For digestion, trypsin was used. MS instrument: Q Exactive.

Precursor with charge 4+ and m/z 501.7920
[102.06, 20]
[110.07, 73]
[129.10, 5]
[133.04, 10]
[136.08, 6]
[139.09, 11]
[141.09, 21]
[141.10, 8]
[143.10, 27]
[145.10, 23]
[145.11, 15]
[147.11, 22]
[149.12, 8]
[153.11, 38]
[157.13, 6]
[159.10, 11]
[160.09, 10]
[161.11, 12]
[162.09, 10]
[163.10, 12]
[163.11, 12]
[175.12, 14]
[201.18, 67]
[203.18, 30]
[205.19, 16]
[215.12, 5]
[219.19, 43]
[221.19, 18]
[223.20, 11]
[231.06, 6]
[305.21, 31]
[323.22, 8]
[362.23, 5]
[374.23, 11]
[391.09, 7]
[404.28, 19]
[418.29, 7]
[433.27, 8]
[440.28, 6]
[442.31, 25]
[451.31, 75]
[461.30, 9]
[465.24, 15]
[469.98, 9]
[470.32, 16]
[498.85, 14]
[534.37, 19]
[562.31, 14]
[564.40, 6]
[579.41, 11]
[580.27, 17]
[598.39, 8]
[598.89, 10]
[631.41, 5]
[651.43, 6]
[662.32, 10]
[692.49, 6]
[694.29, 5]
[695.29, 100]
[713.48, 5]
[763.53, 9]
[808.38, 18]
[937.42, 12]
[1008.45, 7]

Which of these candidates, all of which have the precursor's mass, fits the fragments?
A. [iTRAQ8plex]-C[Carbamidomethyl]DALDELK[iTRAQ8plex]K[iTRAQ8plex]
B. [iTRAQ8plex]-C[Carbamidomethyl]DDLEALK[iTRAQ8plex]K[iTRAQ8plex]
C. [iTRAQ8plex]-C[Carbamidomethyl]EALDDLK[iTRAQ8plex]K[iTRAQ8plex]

B ([iTRAQ8plex]-C[Carbamidomethyl]DDLEALK[iTRAQ8plex]K[iTRAQ8plex]).

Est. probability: 0.99
Interpreted peaks: 451.31 = y1, 442.31 = y2++, 498.85 = y3++, 534.37 = y4++, 598.89 = y5++, 465.24 = b1, 580.27 = b2, 695.29 = b3, 808.38 = b4, 937.42 = b5, 1008.45 = b6, 102.06 = imm. E, 133.04 = imm. C(cam), 305.21 = whole tag